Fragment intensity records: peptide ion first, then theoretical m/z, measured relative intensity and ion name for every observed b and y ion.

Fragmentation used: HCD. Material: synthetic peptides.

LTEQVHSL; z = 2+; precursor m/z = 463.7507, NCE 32
110.0706 37 "Imm-H"
132.1019 14 "y1+"
215.1390 32 "b2+"
219.1339 10 "y2+"
356.1928 100 "y3+"
398.2034 5 "b7++"
407.2087 4 "y7++"
455.2613 28 "y4+"
583.3198 18 "y5+"
712.3624 56 "y6+"
795.3995 16 "b7+"
813.4101 58 "y7+"

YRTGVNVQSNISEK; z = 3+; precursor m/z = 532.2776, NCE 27
147.1128 7 "y1+"
276.1554 4 "y2+"
289.1583 1 "b5++"
320.1717 4 "b2+"
339.1768 2 "y6++"
346.1797 20 "b6++"
363.1874 21 "y3+"
395.7140 28 "b7++"
403.2061 6 "y7++"
421.2194 1 "b3+"
452.7404 6 "y8++"
459.7432 4 "b8++"
476.2715 7 "y4+"
478.2408 8 "b4+"
503.2592 3 "b9++"
509.7618 1 "y9++"
577.3093 29 "b5+"
590.3144 12 "y5+"
616.8228 2 "b11++"
660.3387 3 "b12++"
677.3464 89 "y6+"
691.3522 100 "b6+"
790.4206 23 "b7+"
805.4050 48 "y7+"
904.4734 7 "y8+"
918.4792 3 "b8+"

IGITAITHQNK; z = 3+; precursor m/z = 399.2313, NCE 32
147.1128 12 "y1+"
171.1128 72 "b2+"
261.1557 14 "y2+"
263.6403 7 "y4++"
284.1969 2 "b3+"
314.1641 13 "y5++"
370.7061 22 "y6++"
389.2143 28 "y3+"
406.2247 18 "y7++"
456.2816 3 "b5+"
456.7485 35 "y8++"
513.2905 2 "y9++"
525.2905 3 "b10++"
526.2732 56 "y4+"
541.8013 5 "y10++"
627.3209 100 "y5+"
740.4050 56 "y6+"
811.4421 41 "y7+"
912.4897 49 "y8+"

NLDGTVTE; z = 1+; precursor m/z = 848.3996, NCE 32
228.1343 100 "b2+"
249.1081 42 "y2+"
343.1612 33 "b3+"
400.1827 13 "b4+"
501.2303 32 "b5+"
600.2988 10 "b6+"

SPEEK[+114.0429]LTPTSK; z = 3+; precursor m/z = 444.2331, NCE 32
147.1128 9 "y1+"
185.0921 16 "b2+"
216.6263 20 "y4++"
234.1448 30 "y2+"
267.1501 4 "y5++"
314.1347 9 "b3+"
335.1925 21 "y3+"
343.1612 2 "b5++"
399.7032 1 "b6++"
432.2453 100 "y4+"
443.1772 11 "b4+"
444.7611 1 "y7++"
450.2271 2 "b7++"
533.2930 31 "y5+"
622.3301 4 "y10++"
646.3770 9 "y6+"
685.3151 7 "b5+"
798.3992 4 "b6+"
899.4469 1 "b7+"

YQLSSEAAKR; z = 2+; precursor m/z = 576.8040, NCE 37
175.1190 31 "y1+"
292.1292 72 "b2+"
303.2139 4 "y2+"
331.1850 3 "y6++"
374.2510 6 "y3+"
374.7010 4 "y7++"
405.2133 4 "b3+"
431.2431 2 "y8++"
445.2881 22 "y4+"
495.2724 1 "y9++"
574.3307 9 "y5+"
661.3628 24 "y6+"
748.3948 74 "y7+"
861.4789 100 "y8+"
989.5374 5 "y9+"

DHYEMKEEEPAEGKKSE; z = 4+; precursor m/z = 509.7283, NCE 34
148.0604 56 "y1+"
235.0925 13 "y2+"
246.1448 3 "y4++"
253.0931 100 "b2+"
274.6556 49 "y5++"
339.1768 6 "y6++"
363.1874 35 "y3+"
416.1565 36 "b3+"
423.2218 80 "y8++"
454.2245 12 "y12+++"
467.1922 11 "b7++"
491.2824 10 "y4+"
531.7135 19 "b8++"
545.1990 61 "b4+"
548.3038 48 "y5+"
552.2644 10 "y10++"
595.2733 18 "y15+++"
596.2348 70 "b9++"
616.7857 19 "y11++"
644.7612 16 "b10++"
676.2396 31 "b5+"
677.3464 34 "y6+"
680.2797 16 "b11++"
746.3534 8 "y13++"
748.3835 17 "y7+"
845.4363 29 "y8+"

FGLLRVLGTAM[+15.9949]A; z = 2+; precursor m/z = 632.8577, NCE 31
205.0972 10 "b2+"
237.0903 91 "y2+"
308.1275 31 "y3+"
318.1812 15 "b3+"
409.1751 6 "y4+"
466.1966 9 "y5+"
479.2976 6 "b9++"
514.8162 11 "b10++"
587.3664 16 "b5+"
588.3339 7 "b11++"
686.4348 19 "b6+"
799.5189 65 "b7+"
834.4502 13 "y8+"
856.5403 20 "b8+"
947.5342 11 "y9+"
957.5880 32 "b9+"
1028.6251 100 "b10+"
1117.6398 5 "y11+"

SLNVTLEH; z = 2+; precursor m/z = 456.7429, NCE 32
156.0768 100 "y1+"
201.1234 16 "b2+"
285.1194 14 "y2+"
315.1663 8 "b3+"
398.2034 10 "y3+"
499.2511 15 "y4+"
598.3195 7 "y5+"
712.3624 17 "y6+"

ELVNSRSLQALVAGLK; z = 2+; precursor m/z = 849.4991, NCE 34
147.1128 87 "y1+"
243.1339 34 "b2+"
260.1969 40 "y2+"
317.2183 83 "y3+"
342.2024 6 "b3+"
388.2554 100 "y4+"
450.2509 3 "b8++"
487.3239 37 "y5+"
514.2802 34 "b9++"
549.7988 88 "b10++"
600.4079 11 "y6+"
606.3408 29 "b11++"
655.8750 8 "b12++"
671.4450 11 "y7+"
678.9016 5 "y13++"
691.3936 3 "b13++"
699.3784 10 "b6+"
719.9042 6 "b14++"
728.4357 7 "y14++"
776.4463 3 "b15++"
784.9778 11 "y15++"
786.4105 8 "b7+"
799.5036 4 "y8+"
899.4945 17 "b8+"
912.5877 3 "y9+"
1027.5531 22 "b9+"
1098.5902 63 "b10+"
1211.6743 64 "b11+"
1242.7528 3 "y12+"
1310.7427 35 "b12+"
1356.7958 9 "y13+"
1381.7798 27 "b13+"
1438.8013 47 "b14+"
1455.8641 3 "y14+"
1551.8854 15 "b15+"
1568.9482 3 "y15+"